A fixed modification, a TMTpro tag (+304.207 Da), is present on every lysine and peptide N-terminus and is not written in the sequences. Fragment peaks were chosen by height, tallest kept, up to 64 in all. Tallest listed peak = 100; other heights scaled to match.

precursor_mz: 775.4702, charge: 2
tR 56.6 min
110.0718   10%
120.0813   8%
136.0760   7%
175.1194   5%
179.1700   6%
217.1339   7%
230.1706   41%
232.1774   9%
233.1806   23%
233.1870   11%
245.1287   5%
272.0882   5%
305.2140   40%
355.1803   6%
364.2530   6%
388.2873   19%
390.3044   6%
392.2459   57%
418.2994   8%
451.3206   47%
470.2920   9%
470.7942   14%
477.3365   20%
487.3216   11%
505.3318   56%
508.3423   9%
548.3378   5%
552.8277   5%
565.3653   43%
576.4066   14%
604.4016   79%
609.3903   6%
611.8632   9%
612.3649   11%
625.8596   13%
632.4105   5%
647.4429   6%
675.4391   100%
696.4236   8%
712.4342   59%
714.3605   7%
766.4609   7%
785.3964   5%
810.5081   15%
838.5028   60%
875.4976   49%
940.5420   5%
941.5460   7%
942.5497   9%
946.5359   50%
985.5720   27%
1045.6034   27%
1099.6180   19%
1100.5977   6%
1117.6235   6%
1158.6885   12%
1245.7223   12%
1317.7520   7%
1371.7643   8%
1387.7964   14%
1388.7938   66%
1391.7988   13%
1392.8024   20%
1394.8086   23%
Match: SIVAYFNK
Reliability: firm
Error: +6.3 ppm | Intensity explained: 64% | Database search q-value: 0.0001 | Organism: Mus musculus | Stretches of unproven order: none
Peak labels:
675.4391	b4
604.4016	b3
838.5028	b5
712.4342	y3
392.2459	b1
505.3318	b2
946.5359	y5
875.4976	y4
451.3206	y1
565.3653	y2
305.2140	intact tag
985.5720	b6
1045.6034	y6
477.3365	a2
1099.6180	b7
810.5081	a5
576.4066	a3
1158.6885	y7
487.3216	b2-H2O
120.0813	F immonium
136.0760	Y immonium
766.4609	prec-H2O^2
364.2530	a1
647.4429	a4
548.3378	y2-NH3

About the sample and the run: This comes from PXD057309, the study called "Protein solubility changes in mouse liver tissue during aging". Source organism: Mus musculus. Experimental condition: run type: fraction series; material: liver; fraction: 15. Digestion: trypsin. Which instrument and fragmentation? Orbitrap Exploris 480 and HCD.